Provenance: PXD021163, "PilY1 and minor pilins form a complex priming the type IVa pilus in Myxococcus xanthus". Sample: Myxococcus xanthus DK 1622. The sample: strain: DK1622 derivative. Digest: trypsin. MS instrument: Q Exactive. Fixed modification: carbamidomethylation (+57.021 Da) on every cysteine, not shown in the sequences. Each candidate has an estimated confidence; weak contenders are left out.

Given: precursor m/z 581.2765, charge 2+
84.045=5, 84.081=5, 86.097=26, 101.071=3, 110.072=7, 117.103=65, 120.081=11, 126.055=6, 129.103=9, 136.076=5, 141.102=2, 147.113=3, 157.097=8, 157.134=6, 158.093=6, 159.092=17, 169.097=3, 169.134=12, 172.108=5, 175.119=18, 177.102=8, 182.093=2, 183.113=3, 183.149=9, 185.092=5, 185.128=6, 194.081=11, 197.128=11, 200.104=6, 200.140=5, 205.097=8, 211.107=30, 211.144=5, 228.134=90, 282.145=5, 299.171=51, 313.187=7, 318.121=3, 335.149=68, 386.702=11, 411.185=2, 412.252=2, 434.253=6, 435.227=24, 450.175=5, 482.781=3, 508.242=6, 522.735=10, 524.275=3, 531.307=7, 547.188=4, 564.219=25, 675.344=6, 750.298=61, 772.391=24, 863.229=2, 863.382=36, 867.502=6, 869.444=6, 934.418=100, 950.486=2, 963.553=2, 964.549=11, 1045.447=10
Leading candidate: VQALWNDCR, probability 0.99
PTMs: only the fixed ones
Theoretical neutral mass: 1160.5397 Da
Bond coverage: 7 of 8
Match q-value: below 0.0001
Source protein: Glutathione S-transferase domain protein (MXAN_0874, Q1DDY8)
Species: Myxococcus xanthus
Order not fixed by the main ion series: V1-Q2
Peak annotations: 175.119 = y1, 335.149 = y2, 450.175 = y3, 564.219 = y4, 750.298 = y5, 863.382 = y6, 934.418 = y7, 228.134 = b2, 299.171 = b3, 412.252 = b4, 158.093 = y1-17, 318.121 = y2-17, 547.188 = y4-17, 1045.447 = y8-17, 522.735 = y8-18(2+), 211.107 = b2-17, 282.145 = b3-17, 200.140 = a2, 157.134 = int AL-28, 172.108 = int QA-28, 185.128 = int AL, 200.104 = int QA, 313.187 = int QAL, 84.045 = immonium Q-17, 86.097 = immonium L/I, 101.071 = immonium Q, 159.092 = immonium W